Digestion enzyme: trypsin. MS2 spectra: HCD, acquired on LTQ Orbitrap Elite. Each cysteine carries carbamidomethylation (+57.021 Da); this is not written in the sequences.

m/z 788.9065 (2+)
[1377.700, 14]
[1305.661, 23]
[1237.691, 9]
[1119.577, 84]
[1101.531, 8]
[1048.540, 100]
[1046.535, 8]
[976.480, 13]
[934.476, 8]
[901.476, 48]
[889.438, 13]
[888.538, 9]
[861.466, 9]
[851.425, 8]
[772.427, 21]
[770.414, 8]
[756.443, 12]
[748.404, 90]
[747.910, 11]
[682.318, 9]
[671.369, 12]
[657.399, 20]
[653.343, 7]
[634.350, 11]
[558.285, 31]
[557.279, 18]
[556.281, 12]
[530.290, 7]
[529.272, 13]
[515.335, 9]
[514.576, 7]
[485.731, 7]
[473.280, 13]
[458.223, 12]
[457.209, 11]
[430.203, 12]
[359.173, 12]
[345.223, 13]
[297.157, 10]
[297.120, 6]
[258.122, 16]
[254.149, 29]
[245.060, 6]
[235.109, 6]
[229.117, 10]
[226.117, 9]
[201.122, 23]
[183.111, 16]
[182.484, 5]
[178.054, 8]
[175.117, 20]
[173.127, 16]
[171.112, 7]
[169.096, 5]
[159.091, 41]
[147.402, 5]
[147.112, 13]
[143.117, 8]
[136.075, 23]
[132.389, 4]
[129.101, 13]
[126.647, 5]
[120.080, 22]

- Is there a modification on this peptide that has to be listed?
  No modification to report.

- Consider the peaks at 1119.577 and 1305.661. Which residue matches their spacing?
  They sit 186.084 apart, and that matches tryptophan (W) (residue mass 186.079).

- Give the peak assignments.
  175.117: y1
345.223: y3
473.280: y4
657.399: y6
772.427: y7
901.476: y8
1048.540: y9
1119.577: y10
1305.661: y11
201.122: b2
529.272: b5
183.111: b2-H2O
254.149: b3-H2O
173.127: a2
143.117: int AV-CO
171.112: int AV
258.122: int AW
359.173: int TAW
120.080: Imm-F
159.091: Imm-W

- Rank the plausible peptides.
  VTAWAFEDALQAVR
P(correct): 0.99

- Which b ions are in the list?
  b2 and b5.

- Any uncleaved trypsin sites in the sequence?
  No, none.